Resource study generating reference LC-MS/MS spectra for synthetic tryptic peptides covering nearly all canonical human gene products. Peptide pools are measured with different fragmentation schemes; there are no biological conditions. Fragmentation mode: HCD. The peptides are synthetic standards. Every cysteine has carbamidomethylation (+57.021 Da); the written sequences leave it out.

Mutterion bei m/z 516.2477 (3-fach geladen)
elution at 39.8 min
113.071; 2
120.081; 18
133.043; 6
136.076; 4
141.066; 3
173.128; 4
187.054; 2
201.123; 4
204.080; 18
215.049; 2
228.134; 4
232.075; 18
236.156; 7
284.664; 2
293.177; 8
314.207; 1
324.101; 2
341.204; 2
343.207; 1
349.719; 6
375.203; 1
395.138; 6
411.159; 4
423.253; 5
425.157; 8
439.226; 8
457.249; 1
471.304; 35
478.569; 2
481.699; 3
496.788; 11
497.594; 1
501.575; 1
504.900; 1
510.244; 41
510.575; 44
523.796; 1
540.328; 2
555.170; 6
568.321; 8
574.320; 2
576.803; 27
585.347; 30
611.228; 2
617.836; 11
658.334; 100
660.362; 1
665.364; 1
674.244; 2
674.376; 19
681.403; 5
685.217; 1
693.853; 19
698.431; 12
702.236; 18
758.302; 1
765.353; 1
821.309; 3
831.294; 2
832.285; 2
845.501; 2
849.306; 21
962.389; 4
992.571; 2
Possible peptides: {"CAYCFFLNPARK": "99%"}
Modified residues: only the fixed ones
Calculated monoisotopic mass: 1545.7221 Da
Mass error: -0.5 ppm
Share of listed intensity explained: 85%
Bond coverage: 8 of 11
Assigned peaks: {"y4": 471.304, "y4^2": 236.156, "y5": 585.347, "y5^2": 293.177, "y6": 698.431, "y6^2": 349.719, "y7": 845.501, "y7^2": 423.253, "y8": 992.571, "y8^2": 496.788, "y9^2": 576.803, "y10^2": 658.334, "y10^3": 439.226, "y11^2": 693.853, "b2": 232.075, "b3": 395.138, "b4": 555.170, "b5": 702.236, "b6": 849.306, "b7": 962.389, "y5-NH3": 568.321, "y5-NH3^2": 284.664, "y6-NH3": 681.403, "y6-NH3^2": 341.204, "b6-H2O": 831.294, "a1": 133.043, "a2": 204.080, "a5": 674.244, "a6": 821.309, "parent-H2O^3": 510.244, "parent-NH3^3": 510.575, "int LN": 228.134, "int YC": 324.101, "int FLN": 375.203, "immonium F": 120.081, "immonium Y": 136.076}